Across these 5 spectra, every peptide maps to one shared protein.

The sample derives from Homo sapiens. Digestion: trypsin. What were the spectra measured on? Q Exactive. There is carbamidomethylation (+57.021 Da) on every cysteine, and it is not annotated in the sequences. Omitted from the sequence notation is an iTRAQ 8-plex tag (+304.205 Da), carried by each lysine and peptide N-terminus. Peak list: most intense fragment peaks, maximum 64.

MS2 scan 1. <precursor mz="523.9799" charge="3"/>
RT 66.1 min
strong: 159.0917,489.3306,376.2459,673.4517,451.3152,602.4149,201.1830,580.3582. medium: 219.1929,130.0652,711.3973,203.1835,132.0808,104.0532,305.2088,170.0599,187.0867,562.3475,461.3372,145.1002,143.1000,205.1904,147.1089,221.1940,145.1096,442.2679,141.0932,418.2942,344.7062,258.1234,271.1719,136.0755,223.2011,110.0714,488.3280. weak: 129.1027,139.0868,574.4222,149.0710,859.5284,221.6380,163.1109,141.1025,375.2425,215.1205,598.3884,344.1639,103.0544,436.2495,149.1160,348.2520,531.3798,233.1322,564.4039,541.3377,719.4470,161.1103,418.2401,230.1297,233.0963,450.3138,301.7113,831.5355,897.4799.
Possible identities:
  AIIAWMEK | 0.99
Fragment assignments:
y1 +K	451.32
y2 +E	580.36
y3 +M	711.40
y4 +W	897.48
b1 +A	376.25
b2 +I	489.33
b3 +I	602.41
b4 +A	673.45
b5 +W	859.53
y2-H2O	562.35
a1	348.25
a2	461.34
a3	574.42
a5	831.54
int AW-CO	230.13
int AW	258.12
imm M	104.05
imm W	159.09
cleaved tag	305.21

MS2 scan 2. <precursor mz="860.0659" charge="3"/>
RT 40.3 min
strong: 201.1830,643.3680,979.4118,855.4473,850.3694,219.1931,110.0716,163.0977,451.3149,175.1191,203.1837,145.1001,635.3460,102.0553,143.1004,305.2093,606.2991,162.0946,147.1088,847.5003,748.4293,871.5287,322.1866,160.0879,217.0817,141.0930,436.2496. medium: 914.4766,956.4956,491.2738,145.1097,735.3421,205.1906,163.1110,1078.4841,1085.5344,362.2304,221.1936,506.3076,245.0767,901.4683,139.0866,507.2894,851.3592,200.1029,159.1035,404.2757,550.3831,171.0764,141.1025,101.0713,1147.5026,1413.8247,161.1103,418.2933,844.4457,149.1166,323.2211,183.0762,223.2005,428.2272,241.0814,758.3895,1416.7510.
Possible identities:
  GEDEDEVSEAQETPDHAIFR | 0.99
Fragment assignments:
y1 +R	175.12
y2 +F	322.19
y4 +AI	506.31
y5 +H	643.37
y6 +D	758.39
y7 +P	855.45
y7²⁺	428.23
y8 +T	956.50
y9 +E	1085.53
b1 +G	362.23
b2 +E	491.27
b3 +D	606.30
b4 +E	735.34
b5 +D	850.37
b6 +E	979.41
b7 +V	1078.48
b8-H2O	1147.50
imm Q	101.07
imm E	102.06
imm H	110.07
cleaved tag	305.21

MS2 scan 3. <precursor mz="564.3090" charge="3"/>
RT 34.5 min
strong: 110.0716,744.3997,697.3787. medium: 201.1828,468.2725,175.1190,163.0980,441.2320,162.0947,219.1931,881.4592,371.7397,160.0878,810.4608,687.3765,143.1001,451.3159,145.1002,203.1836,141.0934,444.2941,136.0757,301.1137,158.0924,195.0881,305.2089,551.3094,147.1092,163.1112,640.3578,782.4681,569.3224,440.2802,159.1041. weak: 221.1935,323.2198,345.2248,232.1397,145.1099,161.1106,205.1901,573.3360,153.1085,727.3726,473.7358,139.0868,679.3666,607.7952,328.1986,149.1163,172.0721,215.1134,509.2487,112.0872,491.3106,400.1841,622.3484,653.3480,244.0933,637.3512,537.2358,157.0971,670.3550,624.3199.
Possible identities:
  YTAGIHGNEVLGR | 0.99
Fragment assignments:
y1 +R	175.12
y2 +G	232.14
y3 +L	345.22
y4 +V	444.29
y5 +E	573.34
y6 +N	687.38
y7 +G	744.40
y8 +H	881.46
y8²⁺	441.23
b1 +Y	468.27
b2 +T	569.32
b3 +A	640.36
b4 +G	697.38
b5 +I	810.46
b9²⁺	624.32
y1-NH3	158.09
y2-NH3	215.11
y3-NH3	328.20
y6-NH3	670.36
y7-NH3	727.37
b2-H2O	551.31
b3-H2O	622.35
b4-H2O	679.37
a1	440.28
a5	782.47
int GN	172.07
int HG	195.09
int NE	244.09
int GNE	301.11
int GNEV	400.18
imm H	110.07
imm R-NH3	112.09
imm Y	136.08

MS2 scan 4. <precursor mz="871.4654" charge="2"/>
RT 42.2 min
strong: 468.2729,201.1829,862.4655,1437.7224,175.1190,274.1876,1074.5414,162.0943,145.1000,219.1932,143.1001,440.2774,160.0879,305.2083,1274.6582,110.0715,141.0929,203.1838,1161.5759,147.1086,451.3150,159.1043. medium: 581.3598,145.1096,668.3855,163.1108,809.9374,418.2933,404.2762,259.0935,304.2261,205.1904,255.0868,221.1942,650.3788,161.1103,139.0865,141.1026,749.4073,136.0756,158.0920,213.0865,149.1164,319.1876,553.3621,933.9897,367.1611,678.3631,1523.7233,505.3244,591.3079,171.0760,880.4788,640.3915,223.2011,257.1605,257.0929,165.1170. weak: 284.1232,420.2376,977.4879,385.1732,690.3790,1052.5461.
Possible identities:
  YLSPDATVSTEVR | 0.99
Fragment assignments:
y1 +R	175.12
y2 +V	274.19
y5 +STE	591.31
y6 +V	690.38
y8 +AT	862.47
y9 +D	977.49
y10 +P	1074.54
y11 +S	1161.58
y12 +L	1274.66
b1 +Y	468.27
b2 +L	581.36
b3 +S	668.39
b5 +PD	880.48
b7 +AT	1052.55
y1-NH3	158.09
y2-NH3	257.16
b3-H2O	650.38
a1	440.28
a2	553.36
a3	640.39
int PDA	284.12
int PDAT	385.17
imm Y	136.08

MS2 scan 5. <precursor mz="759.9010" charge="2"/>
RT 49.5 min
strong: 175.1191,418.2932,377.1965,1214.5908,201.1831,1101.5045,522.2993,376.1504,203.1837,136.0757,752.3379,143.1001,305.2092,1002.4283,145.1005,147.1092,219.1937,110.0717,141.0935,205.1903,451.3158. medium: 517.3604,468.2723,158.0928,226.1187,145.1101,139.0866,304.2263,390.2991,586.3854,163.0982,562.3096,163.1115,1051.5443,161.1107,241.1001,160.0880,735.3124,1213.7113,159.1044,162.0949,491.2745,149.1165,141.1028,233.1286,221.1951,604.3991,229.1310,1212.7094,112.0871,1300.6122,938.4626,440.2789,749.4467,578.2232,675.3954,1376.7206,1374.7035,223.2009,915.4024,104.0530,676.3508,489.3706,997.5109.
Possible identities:
  LVSYPYDMAR | 0.99
Fragment assignments:
y1 +R	175.12
y3 +MA	377.20
y6 +PYD	752.34
y7 +Y	915.40
y8 +S	1002.43
y9 +V	1101.50
b1 +L	418.29
b2 +V	517.36
b3 +S	604.40
y1-NH3	158.09
y2-NH3	229.13
y6-NH3	735.31
b3-H2O	586.39
b4-H2O	749.45
a1	390.30
a2	489.37
int PYD	376.15
int PYDMA	578.22
imm M	104.05
imm R-NH3	112.09
imm Y	136.08

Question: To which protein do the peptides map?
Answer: Adipocyte enhancer-binding protein 1 (AEBP1, Q8IUX7).

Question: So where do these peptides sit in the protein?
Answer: YTAGIHGNEVLGR (620-632), YLSPDATVSTEVR (733-745), AIIAWMEK (746-753), LVSYPYDMAR (768-777), GEDEDEVSEAQETPDHAIFR (794-813).

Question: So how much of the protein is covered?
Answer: 64 of 1158 residues, which is 6%.